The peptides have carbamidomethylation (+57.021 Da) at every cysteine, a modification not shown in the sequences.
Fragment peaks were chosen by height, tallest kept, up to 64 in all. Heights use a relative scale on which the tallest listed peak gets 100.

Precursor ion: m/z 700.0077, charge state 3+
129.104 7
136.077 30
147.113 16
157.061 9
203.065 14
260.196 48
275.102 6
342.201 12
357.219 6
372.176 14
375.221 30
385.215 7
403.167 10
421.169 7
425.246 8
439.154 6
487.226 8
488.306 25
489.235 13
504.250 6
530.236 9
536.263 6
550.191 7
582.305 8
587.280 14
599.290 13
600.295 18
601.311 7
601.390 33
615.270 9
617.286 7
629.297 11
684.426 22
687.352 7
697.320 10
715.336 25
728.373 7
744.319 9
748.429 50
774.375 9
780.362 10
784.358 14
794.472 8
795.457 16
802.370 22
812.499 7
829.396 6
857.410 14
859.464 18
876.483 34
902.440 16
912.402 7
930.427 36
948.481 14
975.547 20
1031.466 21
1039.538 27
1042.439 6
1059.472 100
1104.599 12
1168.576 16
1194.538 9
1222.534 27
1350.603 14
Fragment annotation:
147.113  y1
260.196  y2
375.221  y3
488.306  y4
601.390  y5
748.429  y6
876.483  y7
1039.538  y8
1168.576  y9
948.481  y15(2+)
203.065  b2
587.280  b5
715.336  b6
802.370  b7
930.427  b8
1059.472  b9
530.236  b9(2+)
1222.534  b10
1350.603  b11
357.219  y3-H2O
684.426  y6-CH4SO
859.464  y7-NH3
975.547  y8-CH4SO
1104.599  y9-CH4SO
697.320  b6-H2O
784.358  b7-H2O
912.402  b8-H2O
1042.439  b9-NH3
774.375  a7
1194.538  a10
342.201  LLD internal
421.169  QEY internal
487.226  DRQS internal
489.235  M[Oxidation]LLD internal
136.077  imm. Y
Shortlist: {"SDLDRQSQEYQM[Oxidation]LLDIK": 0.99}
Modified residues: oxidation on M12; Elemental formula: C88H144N24O33S; Precursor mass error: -1.7 ppm; Cleavages seen: 13 of 16; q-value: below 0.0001; Residues the ladder does not order: S1-D2, L3-R5

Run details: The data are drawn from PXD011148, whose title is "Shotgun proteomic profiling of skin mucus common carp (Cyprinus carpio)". Sample from Cyprinus carpio. The study examines how common carp skin mucus proteins change after exposure to the ciliate parasite Ichthyophthirius multifiliis. Fish were exposed by cohabitation with naturally infected gourami, and their skin mucus was sampled at 1 and 9 days post-exposure, alongside non-exposed controls (3 fish per group). Sample details: material: skin mucus; treatment: non-exposed control; group: non-exposed control. Digestion protease: trypsin. The peptides were measured on TripleTOF 5600.